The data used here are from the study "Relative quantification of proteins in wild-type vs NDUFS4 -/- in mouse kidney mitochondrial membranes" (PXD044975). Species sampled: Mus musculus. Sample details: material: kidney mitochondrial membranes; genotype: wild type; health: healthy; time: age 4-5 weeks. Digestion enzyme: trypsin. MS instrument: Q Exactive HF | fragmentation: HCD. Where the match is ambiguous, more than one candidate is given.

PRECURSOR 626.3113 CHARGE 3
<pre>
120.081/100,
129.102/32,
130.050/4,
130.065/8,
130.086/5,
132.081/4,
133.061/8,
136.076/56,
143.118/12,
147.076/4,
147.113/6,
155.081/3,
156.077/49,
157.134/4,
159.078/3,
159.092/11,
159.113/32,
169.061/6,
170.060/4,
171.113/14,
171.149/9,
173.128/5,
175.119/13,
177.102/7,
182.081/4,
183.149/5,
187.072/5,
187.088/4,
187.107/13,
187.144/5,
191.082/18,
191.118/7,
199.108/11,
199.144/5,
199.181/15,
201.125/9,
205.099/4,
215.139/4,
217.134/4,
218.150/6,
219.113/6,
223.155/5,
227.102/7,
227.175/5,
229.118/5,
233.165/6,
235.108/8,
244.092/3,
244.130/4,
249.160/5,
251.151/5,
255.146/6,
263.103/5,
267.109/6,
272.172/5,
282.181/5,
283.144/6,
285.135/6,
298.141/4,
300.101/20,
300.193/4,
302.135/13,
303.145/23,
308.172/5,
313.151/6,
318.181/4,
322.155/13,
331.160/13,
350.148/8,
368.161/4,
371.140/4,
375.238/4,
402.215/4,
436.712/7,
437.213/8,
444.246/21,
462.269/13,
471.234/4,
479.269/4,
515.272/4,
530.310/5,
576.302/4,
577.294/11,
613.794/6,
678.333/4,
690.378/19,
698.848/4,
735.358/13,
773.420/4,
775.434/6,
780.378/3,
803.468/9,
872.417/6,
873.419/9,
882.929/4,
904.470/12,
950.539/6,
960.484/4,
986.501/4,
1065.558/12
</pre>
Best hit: LGFYGLHESDLDKVFH
Estimated probability: 99%
Runners-up: none found
Mods: none
Molecular formula: C88H125N21O25
Theoretical neutral mass: 1875.9155 Da
Precursor error: -1.9 ppm
Bonds covered: 9 of 15
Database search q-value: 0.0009
Source protein: 2-oxoglutarate dehydrogenase complex component E1 (Ogdh, Q60597)
Order not shown by the fragments: L1-G2, G5-L6, H7-E8, S9-D12
Fragment ions:
  120.081 Imm-F
  136.076 Imm-Y
  143.118 a2
  156.077 y1
  171.113 b2
  285.135 y2-18
  303.145 y2
  308.172 internal-GLH
  318.181 b3
  368.161 internal-GFY
  375.238 internal-KVF
  402.215 y3
  437.213 internal-GLHE
  471.234 internal-YGLH
  530.310 y4
  613.794 y10^2
  698.848 y12^2
  780.378 y13^2
  873.419 y15-18^2
  960.484 y8